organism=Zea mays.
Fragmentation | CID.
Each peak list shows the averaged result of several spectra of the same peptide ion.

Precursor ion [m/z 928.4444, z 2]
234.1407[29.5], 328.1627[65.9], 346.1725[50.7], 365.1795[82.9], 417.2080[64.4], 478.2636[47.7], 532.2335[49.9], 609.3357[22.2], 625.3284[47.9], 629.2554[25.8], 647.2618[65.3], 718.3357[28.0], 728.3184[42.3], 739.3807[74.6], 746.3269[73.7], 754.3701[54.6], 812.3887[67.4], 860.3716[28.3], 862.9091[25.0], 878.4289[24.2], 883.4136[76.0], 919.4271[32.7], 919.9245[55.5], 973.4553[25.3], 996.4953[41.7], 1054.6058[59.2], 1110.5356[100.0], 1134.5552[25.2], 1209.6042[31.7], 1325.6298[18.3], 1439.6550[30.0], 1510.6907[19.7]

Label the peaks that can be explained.
1110.5356 = y9, 365.1795 = y3, 883.4136 = y7, 746.3269 = b7, 812.3887 = y14^2, 328.1627 = b3-H2O, 647.2618 = b6, 417.2080 = b4, 919.9245 = precursor-NH3^2, 754.3701 = y6, 346.1725 = b3, 532.2335 = b5, 625.3284 = y5, 478.2636 = y4, 728.3184 = b7-H2O, 996.4953 = y8, 919.4271 = precursor-H2O^2, 1209.6042 = y10, 1439.6550 = y12, 234.1407 = y2, 860.3716 = b8, 718.3357 = a7, 629.2554 = b6-H2O, 973.4553 = b9, 862.9091 = y15^2, 1510.6907 = y13

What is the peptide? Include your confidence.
{"MTLADDVNLEEFIMSK": "99%"}